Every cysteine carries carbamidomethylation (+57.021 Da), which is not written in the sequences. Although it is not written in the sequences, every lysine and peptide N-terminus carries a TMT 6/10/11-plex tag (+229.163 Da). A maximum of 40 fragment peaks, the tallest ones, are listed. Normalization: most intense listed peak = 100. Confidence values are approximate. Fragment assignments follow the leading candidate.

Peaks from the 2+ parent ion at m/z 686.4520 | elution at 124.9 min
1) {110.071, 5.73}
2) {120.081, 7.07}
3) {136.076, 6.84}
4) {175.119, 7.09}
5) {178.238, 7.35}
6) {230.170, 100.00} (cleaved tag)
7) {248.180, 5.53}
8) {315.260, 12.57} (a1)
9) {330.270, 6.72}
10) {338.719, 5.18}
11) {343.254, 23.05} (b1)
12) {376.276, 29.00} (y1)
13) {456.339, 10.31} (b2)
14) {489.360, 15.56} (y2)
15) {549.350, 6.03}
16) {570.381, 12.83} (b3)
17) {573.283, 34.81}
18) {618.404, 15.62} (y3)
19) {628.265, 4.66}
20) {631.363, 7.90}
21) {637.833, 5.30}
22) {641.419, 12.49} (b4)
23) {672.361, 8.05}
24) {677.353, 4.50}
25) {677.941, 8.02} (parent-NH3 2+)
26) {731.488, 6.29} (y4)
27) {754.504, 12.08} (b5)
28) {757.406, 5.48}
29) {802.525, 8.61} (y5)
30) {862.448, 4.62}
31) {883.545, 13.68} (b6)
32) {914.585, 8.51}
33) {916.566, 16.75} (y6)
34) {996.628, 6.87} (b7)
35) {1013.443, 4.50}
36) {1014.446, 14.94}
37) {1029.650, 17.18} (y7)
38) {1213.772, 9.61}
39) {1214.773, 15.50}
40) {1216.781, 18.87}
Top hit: LINAIELK
Chance of being right: 0.99
Alternative assignments: none
Mods: only the fixed ones
Molecular formula: C58[13C]8H116N12[15N]2O16
Calculated mass: 1370.8903 Da
Intensity explained: 61%
Source protein: Methionine--tRNA ligase, cytoplasmic (MARS1, A0ABI7YV69)
Residues: 424-431
Observed mass: 1370.889 Da
Residues whose order the peaks leave open: none

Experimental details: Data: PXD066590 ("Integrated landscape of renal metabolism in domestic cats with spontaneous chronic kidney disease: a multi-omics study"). Sample species: Felis catus. The sample: material: kidney medulla. Enzyme used for proteolysis: trypsin. Instrument used: Orbitrap Fusion Lumos.